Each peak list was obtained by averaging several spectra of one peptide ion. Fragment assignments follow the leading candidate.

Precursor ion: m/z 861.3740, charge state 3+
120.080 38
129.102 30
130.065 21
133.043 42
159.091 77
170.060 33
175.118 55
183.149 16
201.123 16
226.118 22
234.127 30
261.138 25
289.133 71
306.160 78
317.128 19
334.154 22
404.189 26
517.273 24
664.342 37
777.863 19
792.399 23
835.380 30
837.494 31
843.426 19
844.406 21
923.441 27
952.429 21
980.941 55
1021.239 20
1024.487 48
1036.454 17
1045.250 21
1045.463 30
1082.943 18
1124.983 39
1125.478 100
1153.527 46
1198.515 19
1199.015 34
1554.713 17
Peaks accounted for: 175.118 = y1 +R, 404.189 = y3 +ND, 517.273 = y4 +L, 664.342 = y5 +F, 792.399 = y6 +Q, 923.441 = y7 +M, 1024.487 = y8 +T, 1153.527 = y9 +E, 1554.713 = y13, 777.863 = y13^2+, 1124.983 = y19^2+, 1198.515 = y20^2+ +F, 334.154 = b2 +WF, 1036.454 = y18-17^2+, 306.160 = a2, 120.080 = imm. F, 133.043 = imm. C(cam), 159.091 = imm. W, 1125.478 = y19^2+ M+1, 1199.015 = y20^2+ M+1
Candidate peptides:
#1 WFC[Carbamidomethyl]EGSFNGSEKETMQFLNDR, probability 99%
Modifications: carbamidomethylation on C3; Chemical formula: C112H160N30O37S2; Explained intensity: 59%; Bond coverage: 11 of 20

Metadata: This sample is of Homo sapiens origin. MS2 fragmentation method: HCD.